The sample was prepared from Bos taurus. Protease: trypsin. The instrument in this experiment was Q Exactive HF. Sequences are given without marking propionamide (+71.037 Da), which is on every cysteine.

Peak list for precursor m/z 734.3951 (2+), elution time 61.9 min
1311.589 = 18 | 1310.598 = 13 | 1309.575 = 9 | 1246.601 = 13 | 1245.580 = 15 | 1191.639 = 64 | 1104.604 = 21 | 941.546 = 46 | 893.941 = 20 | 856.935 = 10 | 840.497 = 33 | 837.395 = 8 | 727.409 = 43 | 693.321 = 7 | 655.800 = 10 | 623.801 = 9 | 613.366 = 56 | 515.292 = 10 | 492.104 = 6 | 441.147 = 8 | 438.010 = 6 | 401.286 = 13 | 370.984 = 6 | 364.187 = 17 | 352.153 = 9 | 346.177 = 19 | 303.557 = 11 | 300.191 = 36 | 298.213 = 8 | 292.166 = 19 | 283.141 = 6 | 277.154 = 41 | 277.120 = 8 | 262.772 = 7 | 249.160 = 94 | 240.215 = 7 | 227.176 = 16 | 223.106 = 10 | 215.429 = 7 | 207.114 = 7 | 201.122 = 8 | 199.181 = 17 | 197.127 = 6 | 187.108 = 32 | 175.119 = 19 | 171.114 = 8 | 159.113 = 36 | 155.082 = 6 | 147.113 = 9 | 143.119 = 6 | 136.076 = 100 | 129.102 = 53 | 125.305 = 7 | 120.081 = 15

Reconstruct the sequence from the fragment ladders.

In neutral form, the 2+ precursor at m/z 734.3951 has a mass of 1466.776 Da.

y series, reading in from the C-terminus, initial value water plus a proton (19.018):
y1 175.119: +156.101 = R
y3 401.286: +226.167 = a mass that would fit L/I + L/I
y5 613.366: +212.080 = a gap that may be D + P (this step gives no order)
y6 727.409: +114.043 = N
y7 840.497: +113.088 = L/I
y8 941.546: +101.049 = T
y9 1104.604: +163.058 = Y
y10 1191.639: +87.035 = S
Interval from the last y ion to the full peptide (MH+): 276.14 = a gap that may be L/I + Y (this step gives no order)

b series, read from the N-terminus, beginning at a proton (1.007):
b2 277.154: +276.147 = a gap that may be L/I + Y (this step gives no order)
b3 364.187: +87.033 = S

These singly charged ions give only part of the sequence: <276.147>SYTLN<212.080><226.167>R. Each L may be isoleucine.

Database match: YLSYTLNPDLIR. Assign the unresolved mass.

276.147 Da is YL, whose residues add up to 276.147.
212.080 Da is PD, whose residues add up to 212.080.
226.167 Da is LI, whose residues add up to 226.168.
Its calculated mass is 1466.777 Da, and the precursor gives 1466.776.

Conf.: very high
Matched peaks:
136.076 → Imm-Y
249.160 → a2
1191.639 → y10
613.366 → y5
941.546 → y8
727.409 → y6
277.154 → b2
840.497 → y7
1104.604 → y9
175.119 → y1
346.177 → b3-H2O
199.181 → int(LI-CO)
364.187 → b3
227.176 → int(LI)
401.286 → y3
352.153 → int(SYT)
201.122 → int(LS)